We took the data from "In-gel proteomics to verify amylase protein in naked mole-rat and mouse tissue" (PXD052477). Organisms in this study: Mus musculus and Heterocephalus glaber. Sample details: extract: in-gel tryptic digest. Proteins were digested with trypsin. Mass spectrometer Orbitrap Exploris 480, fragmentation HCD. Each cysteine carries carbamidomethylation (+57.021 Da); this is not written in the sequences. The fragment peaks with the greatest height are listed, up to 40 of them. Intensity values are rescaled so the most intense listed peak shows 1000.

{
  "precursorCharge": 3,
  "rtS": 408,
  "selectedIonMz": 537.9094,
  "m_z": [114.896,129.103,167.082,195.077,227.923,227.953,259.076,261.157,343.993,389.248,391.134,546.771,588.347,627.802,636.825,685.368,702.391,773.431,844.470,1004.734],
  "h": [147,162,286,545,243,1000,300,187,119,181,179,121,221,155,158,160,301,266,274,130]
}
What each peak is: 702.391 -> y(6) | 259.076 -> b(2)-H2O | 844.470 -> y(8) | 773.431 -> y(7) | 588.347 -> y(5) | 261.157 -> y(2) | 389.248 -> y(3) | 129.103 -> y(1)-H2O | 685.368 -> y(6)-NH3 | 546.771 -> y(10) 2+
Best match: EM(ox)DQTM(ox)AANAQKNK (prob. 0.99)
Molecular formula: C62H106N20O26S2
Mass error: +2.2 ppm
Share of listed intensity explained: 42%
Backbone bonds with an ion: 7 of 13
Order not fixed by the main ion series: E1-Q4, T5-M6, A10-Q11, N13-K14